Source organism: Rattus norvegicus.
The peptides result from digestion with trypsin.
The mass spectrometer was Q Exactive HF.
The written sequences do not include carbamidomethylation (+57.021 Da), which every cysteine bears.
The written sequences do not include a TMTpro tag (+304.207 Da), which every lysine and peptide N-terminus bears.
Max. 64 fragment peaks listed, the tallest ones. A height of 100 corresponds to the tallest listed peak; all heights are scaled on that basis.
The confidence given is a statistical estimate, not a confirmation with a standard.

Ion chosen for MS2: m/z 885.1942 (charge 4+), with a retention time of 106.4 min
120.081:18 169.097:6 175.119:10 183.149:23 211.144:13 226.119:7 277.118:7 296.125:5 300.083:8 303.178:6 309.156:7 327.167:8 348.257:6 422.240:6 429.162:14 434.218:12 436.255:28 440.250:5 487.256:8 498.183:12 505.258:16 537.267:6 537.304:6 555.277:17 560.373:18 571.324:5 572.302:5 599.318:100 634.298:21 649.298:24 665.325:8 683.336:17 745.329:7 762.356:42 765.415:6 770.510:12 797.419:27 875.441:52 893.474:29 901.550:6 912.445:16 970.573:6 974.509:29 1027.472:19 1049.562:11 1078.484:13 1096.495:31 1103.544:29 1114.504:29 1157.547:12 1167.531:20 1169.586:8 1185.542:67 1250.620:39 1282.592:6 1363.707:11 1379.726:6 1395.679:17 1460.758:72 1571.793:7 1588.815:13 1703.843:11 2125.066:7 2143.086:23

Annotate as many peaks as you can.
imm. F (120.081), int(AP) (169.097), y1 (175.119), int(PL-CO) (183.149), int(PL) (211.144), int(QP) (226.119), int(FE) (277.118), y2 (303.178), int(PAGT) (327.167), int(PTDD) (429.162), y3 (434.218), b1 (436.255), int(PAGTL) (440.250), int(PLFE) (487.256), y4 (505.258), int(PLPAGT) (537.304), int(PAGTLD) (555.277), a2 (571.324), b2 (599.318), y5 (634.298), y6-NH3 (745.329), y6 (762.356), b4 (797.419), y7 (875.441), b5 (912.445), y8 (974.509), b6 (1027.472), b7-H2O (1096.495), y9 (1103.544), b7 (1114.504), a8 (1157.547), b8-H2O (1167.531), b8 (1185.542), y10 (1250.620), b9 (1282.592), y11 (1363.707), b10 (1395.679), y12 (1460.758), y13-NH3 (1571.793), y13 (1588.815), y14 (1703.843), y19-H2O (2125.066), y19 (2143.086)

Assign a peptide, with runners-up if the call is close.
MYPTDDSAPLPAGTLDQPLFEVIQEAMQR (99%)

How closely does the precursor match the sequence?
Against the calculated m/z of 885.1946, the error is -0.4 ppm.

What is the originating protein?
Glycogen debranching enzyme (Agl, A6HVA9), residues 1182 to 1210.

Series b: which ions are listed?
b1, b2, b4, b5, b6, b7, b8, b9 and b10.